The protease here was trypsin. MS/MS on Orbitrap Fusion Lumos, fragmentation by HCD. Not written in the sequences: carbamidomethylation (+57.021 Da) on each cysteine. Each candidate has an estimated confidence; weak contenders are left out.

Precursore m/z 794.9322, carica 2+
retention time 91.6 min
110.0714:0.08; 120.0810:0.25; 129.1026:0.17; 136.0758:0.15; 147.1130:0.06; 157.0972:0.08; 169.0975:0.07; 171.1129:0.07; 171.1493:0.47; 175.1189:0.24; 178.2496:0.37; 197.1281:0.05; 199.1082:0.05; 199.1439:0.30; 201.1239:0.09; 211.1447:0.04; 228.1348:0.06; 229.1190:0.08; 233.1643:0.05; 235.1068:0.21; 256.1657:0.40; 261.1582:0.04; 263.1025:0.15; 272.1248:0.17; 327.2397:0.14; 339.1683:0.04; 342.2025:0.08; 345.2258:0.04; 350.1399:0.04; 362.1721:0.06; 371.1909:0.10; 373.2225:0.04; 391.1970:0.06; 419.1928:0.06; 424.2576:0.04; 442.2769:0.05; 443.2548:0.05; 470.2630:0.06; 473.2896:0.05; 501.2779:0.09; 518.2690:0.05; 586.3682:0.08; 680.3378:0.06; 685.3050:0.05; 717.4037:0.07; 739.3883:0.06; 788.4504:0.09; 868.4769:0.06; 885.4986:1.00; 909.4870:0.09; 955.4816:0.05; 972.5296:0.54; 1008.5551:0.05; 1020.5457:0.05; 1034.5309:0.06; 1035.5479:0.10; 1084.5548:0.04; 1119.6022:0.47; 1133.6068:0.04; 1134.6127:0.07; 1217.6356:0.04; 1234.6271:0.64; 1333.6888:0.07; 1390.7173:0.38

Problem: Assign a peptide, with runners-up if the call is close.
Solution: VVGVDFSPAMLQVAR
Est. probability: 99%
Other contenders: none found

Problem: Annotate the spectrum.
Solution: immonium F 120.0810; internal VG-CO 129.1026; internal VG 157.0972; internal PA 169.0975; internal VA 171.1129; a2 171.1493; y1 175.1189; b2 199.1439; internal QV 228.1348; internal FS 235.1068; b3 256.1657; internal DF 263.1025; internal GVD 272.1248; y3 345.2258; internal VDF 362.1721; internal VGVD 371.1909; internal GVDF 419.1928; y8++ 443.2548; b5 470.2630; y4 473.2896; y5 586.3682; y6 717.4037; y7 788.4504; y8-NH3 868.4769; y8 885.4986; y9 972.5296; y10 1119.6022; y11 1234.6271; y12 1333.6888; y13 1390.7173

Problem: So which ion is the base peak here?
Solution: It is y8 at m/z 885.4986: the last 8 residues (PAMLQVAR), charge 1+.